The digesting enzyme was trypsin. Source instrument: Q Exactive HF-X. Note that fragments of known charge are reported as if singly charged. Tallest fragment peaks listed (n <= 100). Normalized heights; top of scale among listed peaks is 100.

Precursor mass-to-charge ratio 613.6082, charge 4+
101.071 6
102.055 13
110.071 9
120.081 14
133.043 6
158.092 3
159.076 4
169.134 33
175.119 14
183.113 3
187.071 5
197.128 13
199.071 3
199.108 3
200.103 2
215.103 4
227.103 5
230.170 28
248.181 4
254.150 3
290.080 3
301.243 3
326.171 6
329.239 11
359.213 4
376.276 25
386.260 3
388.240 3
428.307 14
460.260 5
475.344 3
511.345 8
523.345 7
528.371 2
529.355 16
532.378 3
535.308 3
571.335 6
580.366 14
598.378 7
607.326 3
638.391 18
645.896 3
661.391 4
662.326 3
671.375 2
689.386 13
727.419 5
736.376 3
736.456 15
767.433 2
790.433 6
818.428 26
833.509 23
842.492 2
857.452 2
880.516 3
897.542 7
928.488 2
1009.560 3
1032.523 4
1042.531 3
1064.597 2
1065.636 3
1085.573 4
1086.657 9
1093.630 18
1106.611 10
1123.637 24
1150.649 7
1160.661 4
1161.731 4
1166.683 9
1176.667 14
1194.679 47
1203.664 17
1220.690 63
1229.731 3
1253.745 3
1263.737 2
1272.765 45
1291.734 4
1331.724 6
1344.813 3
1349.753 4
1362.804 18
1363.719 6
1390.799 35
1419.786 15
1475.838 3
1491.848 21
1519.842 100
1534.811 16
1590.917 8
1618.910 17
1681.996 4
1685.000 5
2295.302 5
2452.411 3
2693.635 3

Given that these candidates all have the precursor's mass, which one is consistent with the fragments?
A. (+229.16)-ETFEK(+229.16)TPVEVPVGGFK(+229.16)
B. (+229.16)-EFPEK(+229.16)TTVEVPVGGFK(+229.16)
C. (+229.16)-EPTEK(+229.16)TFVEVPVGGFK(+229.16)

A - (+229.16)-ETFEK(+229.16)TPVEVPVGGFK(+229.16). Matches (b and y ions) = 15 for A, 11 for B and 10 for C.

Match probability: 99%
Fragment assignments:
- y1, 376.276
- y2, 523.345
- y3, 580.366
- y5, 736.456
- y6, 833.509
- b1, 359.213
- b2, 460.260
- b3, 607.326
- b4, 736.376
- b5, 1093.630
- b6, 1194.679
- b7, 1291.734
- b8, 1390.799
- b9, 1519.842
- b10, 1618.910
- b6-H2O, 1176.667
- a5, 1065.636
- a6, 1166.683
- a7, 1263.737
- a8, 1362.804
- a9, 1491.848
- a10, 1590.917
- PVG internal, 254.150
- PVE internal, 326.171
- immonium E, 102.055
- immonium F, 120.081
- tag ion, 230.170